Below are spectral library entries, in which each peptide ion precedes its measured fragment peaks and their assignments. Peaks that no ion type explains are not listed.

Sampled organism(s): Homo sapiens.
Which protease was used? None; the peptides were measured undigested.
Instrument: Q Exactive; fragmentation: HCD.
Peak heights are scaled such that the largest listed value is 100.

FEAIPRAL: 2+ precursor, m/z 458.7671
70.0658=3.2 "immonium P"
84.0451=2.2 "immonium E-H2O"
86.0970=32.8 "immonium L/I"
102.0554=5.8 "immonium E"
120.0810=77.6 "immonium F"
132.1019=7.3 "y1"
201.0879=2.5 "internal-EA"
249.1233=61.7 "a2"
254.1619=2.0 "internal-PR"
277.1183=45.6 "b2"
348.1552=28.7 "b3"
438.2829=2.1 "y4-H2O"
439.2663=6.0 "y4-NH3"
456.2931=57.9 "y4"
569.3771=16.2 "y5"
640.4137=100.0 "y6"
751.4435=3.4 "y7-H2O"
769.4564=17.0 "y7"
Confidence in the match: very high

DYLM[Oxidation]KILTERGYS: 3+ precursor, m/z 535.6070
136.0757=100.0 "immonium Y"
251.1026=82.6 "a2"
279.0977=21.9 "b2"
389.2207=8.9 "internal-LM[Oxidation]K"
392.1817=7.7 "b3"
502.3050=7.3 "internal-LM[Oxidation]KI"
533.7985=7.0 "y9²⁺"
539.2186=6.4 "b4"
607.3154=10.0 "y10²⁺"
611.2743=9.2 "y5"
631.8582=7.4 "y11-CH4SO²⁺"
663.8570=16.2 "y11²⁺"
712.3243=43.8 "y6"
780.3976=11.3 "b6"
825.4073=33.4 "y7"
938.4955=12.9 "y8"
1066.5889=7.0 "y9"
Confidence in the match: very high

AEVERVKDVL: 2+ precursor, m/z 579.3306
84.0450=24.4 "immonium E-H2O"
84.0814=28.3 "immonium K-NH3"
86.0971=100.0 "immonium L/I"
102.0555=26.7 "immonium E"
132.1021=25.8 "y1"
173.0922=48.1 "a2"
187.1080=26.9 "internal-DV-CO"
201.0872=84.1 "b2"
215.1031=29.5 "internal-DV"
229.1194=9.1 "internal-EV"
231.1707=19.7 "y2"
300.1574=9.2 "b3"
455.2444=18.6 "b8-H2O²⁺"
464.2492=58.2 "b8²⁺"
479.2920=23.9 "y8²⁺"
513.7835=70.3 "b9²⁺"
543.8147=10.5 "y9²⁺"
556.3315=8.5 "y5-NH3"
570.3220=9.6 "prec-H2O²⁺"
585.3020=10.5 "b5"
684.3667=14.4 "b6"
812.4633=44.8 "b7"
858.4999=15.7 "y7"
927.4937=35.6 "b8"
957.5753=29.2 "y8"
Confidence in the match: very high